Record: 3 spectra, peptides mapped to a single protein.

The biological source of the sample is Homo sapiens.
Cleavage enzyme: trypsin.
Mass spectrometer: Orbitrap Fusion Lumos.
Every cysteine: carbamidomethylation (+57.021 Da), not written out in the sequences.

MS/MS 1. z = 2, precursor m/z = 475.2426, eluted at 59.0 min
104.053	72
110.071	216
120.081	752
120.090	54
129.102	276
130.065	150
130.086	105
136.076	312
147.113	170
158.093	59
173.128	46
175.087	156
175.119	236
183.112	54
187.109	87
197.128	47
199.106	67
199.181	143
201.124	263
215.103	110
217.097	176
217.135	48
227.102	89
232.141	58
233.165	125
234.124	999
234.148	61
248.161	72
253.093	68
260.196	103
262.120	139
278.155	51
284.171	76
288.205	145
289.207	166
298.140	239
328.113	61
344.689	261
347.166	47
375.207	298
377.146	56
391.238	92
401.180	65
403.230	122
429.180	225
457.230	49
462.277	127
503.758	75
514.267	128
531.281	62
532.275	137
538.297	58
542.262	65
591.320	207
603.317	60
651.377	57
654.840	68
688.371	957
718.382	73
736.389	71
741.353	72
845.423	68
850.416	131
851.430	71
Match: NFPEAMLK (confidence 99%)
Fragment ions:
imm. M: 104.053
imm. F: 120.081
y1-18: 129.102
y1-17: 130.086
y1: 147.113
internal PE-28: 199.106
internal PE: 227.102
a2: 234.124
y2: 260.196
b2: 262.120
internal PEA: 298.140
y6^2: 344.689
y3: 391.238
internal PEAM: 429.180
y4: 462.277
internal PEAML: 542.262
y5: 591.320
y6: 688.371

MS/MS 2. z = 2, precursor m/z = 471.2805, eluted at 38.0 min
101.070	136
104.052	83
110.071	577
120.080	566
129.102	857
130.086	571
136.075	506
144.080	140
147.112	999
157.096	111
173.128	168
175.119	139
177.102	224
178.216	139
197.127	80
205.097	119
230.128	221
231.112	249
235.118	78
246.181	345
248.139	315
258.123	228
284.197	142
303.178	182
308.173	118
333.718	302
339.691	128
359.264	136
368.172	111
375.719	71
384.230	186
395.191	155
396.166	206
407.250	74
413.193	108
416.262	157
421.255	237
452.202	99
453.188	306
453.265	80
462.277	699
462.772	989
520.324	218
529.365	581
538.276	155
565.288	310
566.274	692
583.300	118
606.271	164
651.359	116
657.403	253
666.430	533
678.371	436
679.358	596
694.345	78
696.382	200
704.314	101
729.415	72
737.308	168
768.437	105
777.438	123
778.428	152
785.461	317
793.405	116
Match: QFHGLLVK (confidence 99%)
Fragment ions:
a1: 101.070
imm. H: 110.071
imm. F: 120.080
y1-18: 129.102
y1-17: 130.086
y1: 147.112
y2: 246.181
a2: 248.139
b2-18: 258.123
internal GLL: 284.197
internal HGL: 308.173
y6^2: 333.718
b6-18^2: 339.691
y3: 359.264
b3-17: 396.166
y7^2: 407.250
b3: 413.193
internal HGLL: 421.255
b4-18: 452.202
b4-17: 453.188
parent-18^2: 462.277
parent-17^2: 462.772
y5: 529.365
b5-18: 565.288
b5-17: 566.274
b5: 583.300
y6: 666.430
b6-18: 678.371
b6-17: 679.358
b6: 696.382
b7-18: 777.438
b7-17: 778.428

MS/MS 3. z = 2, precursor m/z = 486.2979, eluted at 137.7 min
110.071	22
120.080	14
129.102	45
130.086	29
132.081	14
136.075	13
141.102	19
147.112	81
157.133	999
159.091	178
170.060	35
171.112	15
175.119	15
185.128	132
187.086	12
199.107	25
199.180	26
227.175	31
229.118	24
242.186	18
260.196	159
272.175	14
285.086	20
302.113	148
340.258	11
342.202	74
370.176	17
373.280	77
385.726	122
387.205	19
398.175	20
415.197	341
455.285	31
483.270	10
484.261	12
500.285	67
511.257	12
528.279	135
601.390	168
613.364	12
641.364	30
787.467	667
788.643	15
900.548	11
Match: AIWDLILK (confidence 99%)
Fragment ions:
y1-18: 129.102
y1-17: 130.086
y1: 147.112
a2: 157.133
imm. W: 159.091
b2: 185.128
internal LI-28: 199.180
internal LI: 227.175
internal DL: 229.118
y2-18: 242.186
y2: 260.196
internal WD: 302.113
internal LIL: 340.258
internal DLI: 342.202
y3: 373.280
y6-17^2: 385.726
internal IWD: 415.197
internal DLIL: 455.285
internal IWDL: 528.279
y5: 601.390
y6: 787.467
y7: 900.548

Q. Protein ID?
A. ATP-binding cassette sub-family A member 2 (ABCA2, Q9BZC7).